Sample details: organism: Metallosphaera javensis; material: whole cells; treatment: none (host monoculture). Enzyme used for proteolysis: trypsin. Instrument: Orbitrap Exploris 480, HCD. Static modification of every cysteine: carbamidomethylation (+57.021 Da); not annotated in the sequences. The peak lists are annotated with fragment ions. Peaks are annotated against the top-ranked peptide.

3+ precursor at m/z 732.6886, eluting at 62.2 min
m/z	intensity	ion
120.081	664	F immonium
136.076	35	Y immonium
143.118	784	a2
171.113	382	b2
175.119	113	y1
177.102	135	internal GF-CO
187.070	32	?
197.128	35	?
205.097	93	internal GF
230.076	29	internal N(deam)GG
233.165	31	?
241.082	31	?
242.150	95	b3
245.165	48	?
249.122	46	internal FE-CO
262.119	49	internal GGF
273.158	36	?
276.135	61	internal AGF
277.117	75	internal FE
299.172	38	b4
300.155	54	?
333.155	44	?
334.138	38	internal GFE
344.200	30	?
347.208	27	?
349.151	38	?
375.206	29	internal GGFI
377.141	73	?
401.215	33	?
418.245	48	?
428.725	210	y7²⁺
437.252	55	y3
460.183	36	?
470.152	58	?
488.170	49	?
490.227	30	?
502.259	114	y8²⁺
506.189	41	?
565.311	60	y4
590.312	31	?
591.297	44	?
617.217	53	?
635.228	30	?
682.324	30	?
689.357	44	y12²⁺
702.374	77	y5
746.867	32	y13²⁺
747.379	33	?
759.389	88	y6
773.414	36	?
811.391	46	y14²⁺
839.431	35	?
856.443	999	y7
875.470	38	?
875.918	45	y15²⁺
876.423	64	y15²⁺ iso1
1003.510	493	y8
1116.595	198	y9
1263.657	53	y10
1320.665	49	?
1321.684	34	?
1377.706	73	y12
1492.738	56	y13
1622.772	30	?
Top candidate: GIAGFEEN(deam)GGFIFPGHQYVR
Confidence in the match: very strong, 99%
Modified residues: deamidation on N8
Chemical formula: C102H142N26O29
Monoisotopic mass: 2195.0436 Da
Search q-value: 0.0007